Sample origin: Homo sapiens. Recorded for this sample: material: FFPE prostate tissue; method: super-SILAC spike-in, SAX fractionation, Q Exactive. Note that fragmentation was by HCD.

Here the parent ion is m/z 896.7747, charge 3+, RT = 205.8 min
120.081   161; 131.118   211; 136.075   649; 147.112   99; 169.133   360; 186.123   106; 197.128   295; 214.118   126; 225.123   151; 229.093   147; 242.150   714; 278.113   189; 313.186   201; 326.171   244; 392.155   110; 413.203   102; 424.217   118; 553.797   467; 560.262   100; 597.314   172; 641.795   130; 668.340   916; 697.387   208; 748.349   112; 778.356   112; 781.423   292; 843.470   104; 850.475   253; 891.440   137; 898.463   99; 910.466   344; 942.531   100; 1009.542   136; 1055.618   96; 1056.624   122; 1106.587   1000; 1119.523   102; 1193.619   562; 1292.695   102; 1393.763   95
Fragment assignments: [(147.112, "y1 +K"), (424.217, "y4 +GGY"), (668.340, "y6 +PF"), (781.423, "y7 +L"), (910.466, "y8 +E"), (1009.542, "y9 +V"), (1106.587, "y10 +P"), (553.797, "y10(2+)"), (1193.619, "y11 +S"), (597.314, "y11(2+)"), (1292.695, "y12 +V"), (242.150, "b2 +LQ"), (313.186, "b3 +A"), (778.356, "b7"), (891.440, "b8 +I"), (1119.523, "b10 +NN"), (225.123, "b2-NH3"), (169.133, "PV-CO internal"), (186.123, "NV-CO internal"), (197.128, "PV internal"), (214.118, "NV internal"), (229.093, "NN internal"), (278.113, "NY internal"), (326.171, "PVE internal"), (392.155, "NNY internal"), (413.203, "SPVE internal"), (120.081, "immonium F"), (136.075, "immonium Y")]
Interpretation: LQAGTC(cam)FINNYNVSPVELPFGGYK
How sure: 99%
Runners-up: none found
Modified residues: carbamidomethylation on C6; Formula: C123H182N30O36S; Precursor error: -1.2 ppm; Matched intensity: 83%; Species: Homo sapiens; Measured neutral mass: 2687.302 Da; Residues whose order the peaks leave open: L1-Q2, G4-F7, Y11-N12, P19-F20, G21-Y23